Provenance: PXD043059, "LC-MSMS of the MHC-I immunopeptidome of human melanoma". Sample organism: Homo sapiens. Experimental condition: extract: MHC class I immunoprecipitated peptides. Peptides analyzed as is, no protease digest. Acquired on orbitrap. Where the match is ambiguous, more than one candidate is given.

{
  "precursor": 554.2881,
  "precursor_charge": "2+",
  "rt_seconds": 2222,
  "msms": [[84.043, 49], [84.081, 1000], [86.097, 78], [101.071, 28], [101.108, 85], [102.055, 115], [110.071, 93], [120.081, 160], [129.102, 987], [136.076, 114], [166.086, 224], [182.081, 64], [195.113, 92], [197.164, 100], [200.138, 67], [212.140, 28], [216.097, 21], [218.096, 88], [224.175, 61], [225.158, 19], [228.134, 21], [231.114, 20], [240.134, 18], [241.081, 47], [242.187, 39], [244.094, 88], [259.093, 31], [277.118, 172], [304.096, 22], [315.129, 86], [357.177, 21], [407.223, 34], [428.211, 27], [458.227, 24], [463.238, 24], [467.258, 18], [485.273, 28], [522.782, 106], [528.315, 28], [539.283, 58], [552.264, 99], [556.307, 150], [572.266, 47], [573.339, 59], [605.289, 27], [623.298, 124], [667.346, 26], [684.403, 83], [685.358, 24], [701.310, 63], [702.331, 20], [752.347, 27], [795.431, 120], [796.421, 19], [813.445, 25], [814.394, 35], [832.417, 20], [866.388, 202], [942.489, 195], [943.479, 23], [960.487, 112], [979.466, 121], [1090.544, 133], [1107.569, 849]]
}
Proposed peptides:
* KLNEAKEEF (99%)
Modified residues: none
Chemical formula: C49H78N12O17
Share of listed intensity explained: 63%
Taxon: Homo sapiens
Precursor neutral mass: 1106.562 Da
Order taken from the database: none
Ion assignments:
166.09 → y1
552.26 → y4
623.30 → y5
752.35 → y6
866.39 → y7
979.47 → y8
242.19 → b2
485.27 → b4
556.31 → b5
684.40 → b6
813.45 → b7
407.22 → b7(2+)
942.49 → b8
277.12 → y2-18
605.29 → y5-18
224.18 → b2-18
225.16 → b2-17
467.26 → b4-18
539.28 → b5-17
795.43 → b7-18
796.42 → b7-17
463.24 → b8-17(2+)
101.11 → a1
528.32 → a5
1107.57 → precursor
315.13 → NEA internal
357.18 → LNE internal
428.21 → LNEA internal
458.23 → EAKE internal
84.04 → immonium E-18
84.08 → immonium K-17
86.10 → immonium L/I
102.06 → immonium E
120.08 → immonium F